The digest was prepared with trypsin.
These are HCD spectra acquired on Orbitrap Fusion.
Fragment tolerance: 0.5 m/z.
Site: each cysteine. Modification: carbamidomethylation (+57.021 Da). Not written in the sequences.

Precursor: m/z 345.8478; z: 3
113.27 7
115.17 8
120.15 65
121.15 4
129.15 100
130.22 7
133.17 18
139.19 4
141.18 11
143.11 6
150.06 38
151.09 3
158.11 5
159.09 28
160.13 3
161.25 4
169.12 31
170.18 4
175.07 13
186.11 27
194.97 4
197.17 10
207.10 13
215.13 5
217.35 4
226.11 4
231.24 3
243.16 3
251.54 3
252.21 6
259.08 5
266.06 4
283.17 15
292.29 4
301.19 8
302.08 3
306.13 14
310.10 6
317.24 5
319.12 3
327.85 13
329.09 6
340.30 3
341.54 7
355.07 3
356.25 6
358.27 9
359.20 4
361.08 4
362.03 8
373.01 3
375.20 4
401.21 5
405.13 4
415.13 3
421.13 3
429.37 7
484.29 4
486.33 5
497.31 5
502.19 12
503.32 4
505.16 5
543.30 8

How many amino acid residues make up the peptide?
10 residues in total.

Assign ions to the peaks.
imm F 120.15, y1 150.06, a2 158.11, b2-NH3 169.12, b2 186.11, y2 207.10, b3-H2O or b6-H2O++ 283.17, b3 301.19, b4 358.27, b5 486.33

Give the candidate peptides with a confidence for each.
GKDGKPVFGM
Match probability: 99%

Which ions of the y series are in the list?
y1 and y2.